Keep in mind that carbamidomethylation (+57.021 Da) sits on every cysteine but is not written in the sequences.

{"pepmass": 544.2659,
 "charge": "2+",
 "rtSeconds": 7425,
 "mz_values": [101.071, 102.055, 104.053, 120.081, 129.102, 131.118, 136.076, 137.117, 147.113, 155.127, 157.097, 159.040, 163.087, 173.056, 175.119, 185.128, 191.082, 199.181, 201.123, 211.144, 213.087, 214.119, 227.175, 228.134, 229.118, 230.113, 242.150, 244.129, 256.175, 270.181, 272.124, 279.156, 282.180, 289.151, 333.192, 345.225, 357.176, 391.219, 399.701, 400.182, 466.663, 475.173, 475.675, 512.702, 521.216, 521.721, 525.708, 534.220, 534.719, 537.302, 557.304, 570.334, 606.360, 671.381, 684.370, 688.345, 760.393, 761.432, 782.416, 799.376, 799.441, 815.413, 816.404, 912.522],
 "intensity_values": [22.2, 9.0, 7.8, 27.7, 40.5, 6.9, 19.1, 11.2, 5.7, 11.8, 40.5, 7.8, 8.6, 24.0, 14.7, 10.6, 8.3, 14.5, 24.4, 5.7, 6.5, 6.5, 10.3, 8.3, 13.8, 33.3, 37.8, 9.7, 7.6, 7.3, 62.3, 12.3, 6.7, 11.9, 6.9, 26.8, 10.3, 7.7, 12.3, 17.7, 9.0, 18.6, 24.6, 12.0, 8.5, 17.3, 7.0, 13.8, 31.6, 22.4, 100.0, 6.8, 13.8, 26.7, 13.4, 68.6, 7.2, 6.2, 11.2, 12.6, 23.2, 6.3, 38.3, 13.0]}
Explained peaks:
175.12	y1+ +R
345.23	y3+ +GI
557.30	y5+ +PD
279.16	y5++
688.35	y6+ +M
816.40	y7+ +Q
159.04	b1+ +(carb)-D
272.12	b2+ +I
400.18	b3+ +Q
799.38	y7-NH3+
399.70	y7-H2O++
244.13	a2+
101.07	Q immonium
104.05	M immonium
Candidate: (carb)-DIQMPDGIR
Certainty: 99%
Modifications: carbamylation on the N-terminus | Precursor error: +4.1 ppm | Share of listed intensity explained: 36% | Cleavages seen: 6 of 8 | Residues whose order the peaks leave open: P5-D6, G7-I8

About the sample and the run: Derived from Homo sapiens. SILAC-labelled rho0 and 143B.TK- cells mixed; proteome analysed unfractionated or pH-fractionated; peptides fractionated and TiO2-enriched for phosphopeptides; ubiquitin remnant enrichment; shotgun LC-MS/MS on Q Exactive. Experimental condition: material: cells; strain: 143B.TK- and its rho0 derivative (mixed); method: SILAC labelling, Q Exactive; silac mix: rho0 cells versus parental 143B.TK- cells. Proteolysis: trypsin. Fragmentation method: HCD.